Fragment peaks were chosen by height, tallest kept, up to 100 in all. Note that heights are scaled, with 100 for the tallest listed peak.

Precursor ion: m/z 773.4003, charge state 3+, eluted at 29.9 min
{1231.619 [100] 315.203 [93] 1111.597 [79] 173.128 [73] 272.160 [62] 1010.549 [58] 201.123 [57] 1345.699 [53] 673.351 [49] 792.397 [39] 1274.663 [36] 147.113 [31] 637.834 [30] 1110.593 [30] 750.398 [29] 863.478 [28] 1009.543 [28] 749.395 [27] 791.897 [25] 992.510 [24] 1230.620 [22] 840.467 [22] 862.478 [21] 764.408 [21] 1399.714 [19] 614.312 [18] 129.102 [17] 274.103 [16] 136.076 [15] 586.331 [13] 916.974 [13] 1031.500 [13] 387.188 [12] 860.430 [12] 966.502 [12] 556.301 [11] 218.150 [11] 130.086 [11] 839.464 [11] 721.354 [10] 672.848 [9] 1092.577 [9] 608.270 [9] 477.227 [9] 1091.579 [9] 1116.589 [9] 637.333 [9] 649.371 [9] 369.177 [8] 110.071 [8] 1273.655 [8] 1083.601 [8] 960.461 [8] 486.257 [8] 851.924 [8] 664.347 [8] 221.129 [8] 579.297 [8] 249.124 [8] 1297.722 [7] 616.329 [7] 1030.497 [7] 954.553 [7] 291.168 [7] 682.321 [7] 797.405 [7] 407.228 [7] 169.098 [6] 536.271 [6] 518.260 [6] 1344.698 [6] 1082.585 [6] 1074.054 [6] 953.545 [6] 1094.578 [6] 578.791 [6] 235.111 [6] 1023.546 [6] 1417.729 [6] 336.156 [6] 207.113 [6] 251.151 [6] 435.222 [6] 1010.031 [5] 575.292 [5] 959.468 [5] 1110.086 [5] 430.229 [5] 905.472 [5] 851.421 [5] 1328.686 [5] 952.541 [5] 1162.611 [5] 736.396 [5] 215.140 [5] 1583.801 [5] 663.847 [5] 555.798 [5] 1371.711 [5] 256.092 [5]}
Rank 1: GDTLVIHPGEHAVSLALMGEGSK
ID confidence: 99%
Modified residues: none
Precursor mass error: +2.3 ppm
Explained intensity: 22%
Bond coverage: 15 of 22
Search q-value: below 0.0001
Protein: Alpha-1,3-galactosidase A (glaA, B2UL12)
Location: 73-95
Organism: Akkermansia muciniphila
Observed mass: 2317.179 Da
Peak identities: y1 (147.11); y3 (291.17); y5 (477.23); y6 (608.27); y7 (721.35); y8 (792.40); y9 (905.47); y10 (992.51); y11 (1091.58); y12 (1162.61); y16++ (791.90); y17++ (860.43); y18++ (916.97); y19++ (966.50); b3 (274.10); b4 (387.19); b5 (486.26); b7 (736.40); b11++ (578.79); b12++ (614.31); b13++ (663.85); y1-H2O (129.10); y1-NH3 (130.09); y17-H2O++ (851.42); y17-NH3++ (851.92); b3-H2O (256.09); b4-H2O (369.18); Imm-H (110.07); b11++ iso1 (579.30); y11 iso1 (1092.58)
Another precursor seems to contribute: SIAYTFLYRDPAK [z=2] - b2 (201.12); y2 (218.15); b3 (272.16); y3 (315.20); y4 (430.23); b4 (435.22); b5 (536.27); y5 (586.33); y6 (749.40); y7 (862.48); y8 (1009.54); y9 (1110.59); b10 (1230.62); y10 (1273.66); y11 (1344.70)

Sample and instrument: Sample: Akkermansia muciniphila ATCC BAA-835. Experimental condition: strain: MucT (ATCC BAA-835); material: cells; medium: basal medium; treatment: vehicle control; time: 12 h. The digestion used trypsin. Measured on Orbitrap Exploris 480 (HCD).